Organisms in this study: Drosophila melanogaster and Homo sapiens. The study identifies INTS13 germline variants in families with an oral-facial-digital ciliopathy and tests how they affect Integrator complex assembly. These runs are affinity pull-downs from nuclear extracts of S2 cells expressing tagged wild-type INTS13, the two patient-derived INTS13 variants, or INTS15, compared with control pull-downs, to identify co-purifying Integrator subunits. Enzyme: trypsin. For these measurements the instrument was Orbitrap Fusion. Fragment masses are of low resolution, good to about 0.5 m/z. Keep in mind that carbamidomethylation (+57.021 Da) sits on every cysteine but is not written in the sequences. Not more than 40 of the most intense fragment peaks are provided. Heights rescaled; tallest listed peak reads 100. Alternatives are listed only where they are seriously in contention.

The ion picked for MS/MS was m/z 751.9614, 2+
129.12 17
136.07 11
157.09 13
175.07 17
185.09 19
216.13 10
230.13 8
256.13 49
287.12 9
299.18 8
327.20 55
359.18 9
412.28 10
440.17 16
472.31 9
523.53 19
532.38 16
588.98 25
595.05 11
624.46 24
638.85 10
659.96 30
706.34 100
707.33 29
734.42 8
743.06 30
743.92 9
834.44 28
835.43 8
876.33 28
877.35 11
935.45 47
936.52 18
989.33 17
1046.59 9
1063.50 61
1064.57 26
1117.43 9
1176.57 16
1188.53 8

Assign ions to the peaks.
y1 +R 175.07, y3 +AI 359.18, y4 +L 472.31, y6 +PH 706.34, y7 +K 834.44, y8 +T 935.45, y9 +Q 1063.50, y9^2 532.38, y10 +I 1176.57, y10^2 588.98, y11^2 +A 624.46, y12^2 +A 659.96, b2 +AL 185.09, b3 +A 256.13, b4 +A 327.20, b5 +I 440.17, y9-NH3 1046.59, a2 157.09, a4 299.18, a5 412.28, precursor-H2O^2 743.06, y6+i 707.33, y7+i 835.43, y8+i 936.52, y9+i 1064.57

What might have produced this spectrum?
ALAAIQTKPHLAIR, probability 99%

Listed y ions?
y1, y3, y4, y6, y7, y8, y9, y10, y11 and y12.

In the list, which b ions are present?
b2, b3, b4 and b5.

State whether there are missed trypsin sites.
Missed cleavages: none.